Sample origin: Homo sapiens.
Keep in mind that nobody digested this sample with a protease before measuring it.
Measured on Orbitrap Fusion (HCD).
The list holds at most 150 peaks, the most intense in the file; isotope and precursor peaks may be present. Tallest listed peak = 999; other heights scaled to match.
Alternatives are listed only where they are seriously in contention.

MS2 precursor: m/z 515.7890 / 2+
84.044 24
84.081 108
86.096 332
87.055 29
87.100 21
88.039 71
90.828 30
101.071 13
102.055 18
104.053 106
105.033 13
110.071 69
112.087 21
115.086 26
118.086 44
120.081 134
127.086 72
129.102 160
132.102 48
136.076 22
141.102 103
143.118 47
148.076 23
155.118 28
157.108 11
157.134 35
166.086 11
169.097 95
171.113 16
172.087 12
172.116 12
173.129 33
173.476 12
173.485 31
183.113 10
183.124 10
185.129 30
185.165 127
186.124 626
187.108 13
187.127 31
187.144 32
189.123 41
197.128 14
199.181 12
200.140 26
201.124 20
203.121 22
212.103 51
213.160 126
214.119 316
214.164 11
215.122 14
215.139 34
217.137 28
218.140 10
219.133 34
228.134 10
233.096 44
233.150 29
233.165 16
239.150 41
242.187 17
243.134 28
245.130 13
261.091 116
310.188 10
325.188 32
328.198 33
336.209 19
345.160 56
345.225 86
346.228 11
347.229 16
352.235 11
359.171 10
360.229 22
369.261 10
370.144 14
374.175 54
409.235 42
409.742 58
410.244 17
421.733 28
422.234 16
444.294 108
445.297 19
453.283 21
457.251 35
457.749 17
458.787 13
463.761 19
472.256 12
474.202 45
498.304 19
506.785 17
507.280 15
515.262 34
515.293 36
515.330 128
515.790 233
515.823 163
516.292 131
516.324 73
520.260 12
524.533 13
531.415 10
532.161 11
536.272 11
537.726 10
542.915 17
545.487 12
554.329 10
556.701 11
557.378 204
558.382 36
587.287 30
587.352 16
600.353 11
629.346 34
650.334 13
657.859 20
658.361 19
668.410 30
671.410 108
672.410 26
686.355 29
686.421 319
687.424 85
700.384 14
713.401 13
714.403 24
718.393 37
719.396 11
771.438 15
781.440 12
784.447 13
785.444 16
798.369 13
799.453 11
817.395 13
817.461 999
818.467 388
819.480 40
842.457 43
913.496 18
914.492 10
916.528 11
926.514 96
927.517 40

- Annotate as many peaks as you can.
  118.086 -> y1, 189.123 -> y2, 345.225 -> y3, 444.294 -> y4, 557.378 -> y5, 686.421 -> y6, 817.461 -> y7, 409.235 -> y7^2, 916.528 -> y8, 214.119 -> b2, 345.160 -> b3, 474.202 -> b4, 587.287 -> b5, 686.355 -> b6, 842.457 -> b7, 421.733 -> b7^2, 913.496 -> b8, 457.251 -> b8^2, 171.113 -> y2-H2O, 328.198 -> y3-NH3, 668.410 -> y6-H2O, 799.453 -> y7-H2O, 87.055 -> a1, 186.124 -> a2, 658.361 -> a6, 506.785 -> prec-H2O^2, 515.790 -> prec^2, 185.165 -> internal-LV-CO, 213.160 -> internal-LV, 215.139 -> internal-EL-CO, 233.096 -> internal-ME-CO, 243.134 -> internal-EL, 261.091 -> internal-ME, 369.261 -> internal-LVR, 374.175 -> internal-MEL, 498.304 -> internal-ELVR, 84.044 -> immonium E-H2O, 86.096 -> immonium L/I, 102.055 -> immonium E, 104.053 -> immonium M, 112.087 -> immonium R-NH3, 87.100 -> immonium L/I+i, 187.127 -> a2+i, 214.164 -> internal-LV+i, 215.122 -> b2+i, 346.228 -> y3+i, 422.234 -> b7^2+i, 445.297 -> y4+i, 457.749 -> b8^2+i, 516.292 -> prec^2+i, 558.382 -> y5+i, 687.424 -> y6+i, 818.467 -> y7+i, 914.492 -> b8+i

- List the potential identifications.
  NVMELVRAV
How sure: 0.99